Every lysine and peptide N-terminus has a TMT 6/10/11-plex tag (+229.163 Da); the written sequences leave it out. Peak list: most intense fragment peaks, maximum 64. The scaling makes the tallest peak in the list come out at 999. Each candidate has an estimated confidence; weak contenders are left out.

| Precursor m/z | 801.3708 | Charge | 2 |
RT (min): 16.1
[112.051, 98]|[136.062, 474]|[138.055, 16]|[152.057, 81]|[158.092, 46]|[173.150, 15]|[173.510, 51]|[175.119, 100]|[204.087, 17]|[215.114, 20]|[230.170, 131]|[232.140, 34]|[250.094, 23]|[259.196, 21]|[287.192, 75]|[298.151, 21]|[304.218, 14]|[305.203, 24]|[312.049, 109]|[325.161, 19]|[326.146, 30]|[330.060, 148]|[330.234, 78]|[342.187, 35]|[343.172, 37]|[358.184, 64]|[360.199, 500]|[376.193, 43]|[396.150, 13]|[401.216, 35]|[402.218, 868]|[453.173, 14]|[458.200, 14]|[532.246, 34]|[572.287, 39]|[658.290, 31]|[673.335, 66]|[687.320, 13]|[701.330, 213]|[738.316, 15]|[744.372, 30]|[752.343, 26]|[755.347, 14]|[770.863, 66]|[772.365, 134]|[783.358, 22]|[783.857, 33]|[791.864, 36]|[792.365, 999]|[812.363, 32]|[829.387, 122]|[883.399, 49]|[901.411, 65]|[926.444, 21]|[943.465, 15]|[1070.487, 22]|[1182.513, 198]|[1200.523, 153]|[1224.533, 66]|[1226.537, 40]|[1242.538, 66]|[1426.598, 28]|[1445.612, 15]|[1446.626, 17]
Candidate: GDP(+15.99)GEAGP(+15.99)QGDQGR
Confidence: medium, 75%
Also possible: none close
Peak annotations: 792.365 is precursor-H2O(2+), 402.218 is b2, 360.199 is y3, 701.330 is b5, 1182.513 is y12-H2O, 1200.523 is y12, 772.365 is b6, 230.170 is whole tag, 829.387 is b7, 175.119 is y1, 287.192 is b1, 1242.538 is b11, 1224.533 is b11-H2O, 673.335 is a5, 901.411 is y9, 883.399 is y9-H2O, 158.092 is y1-NH3, 572.287 is b4, 343.172 is y3-NH3, 342.187 is y3-H2O, 232.140 is y2, 532.246 is y5, 812.363 is y8-H2O, 744.372 is a6, 1070.487 is b9, 259.196 is a1, 215.114 is y2-NH3, 458.200 is y4-NH3, 755.347 is y7-H2O

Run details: This one is from Homo sapiens. Phosphoproteomic comparison of non-functioning pituitary neuroendocrine tumours grouped as non-invasive/non-recurrent, invasive and recurrent, aiming to find phosphorylation markers of recurrence after surgery. Tumour lysates were pooled per subgroup, TMT 4-plex labelled, combined, fractionated into 12 fractions and each fraction run in duplicate. Sample details: material: pituitary tumour tissue; clinical group: non-functioning pituitary tumour; extract: TiO2 phosphopeptide enrichment; tmt channels: non-invasive/non-recurrent (126), invasive (127, 129), recurrent (130); fraction: bRPLC fraction 9. Enzymatic digestion was performed using trypsin. The spectra come from LTQ Orbitrap, and fragmentation was by HCD.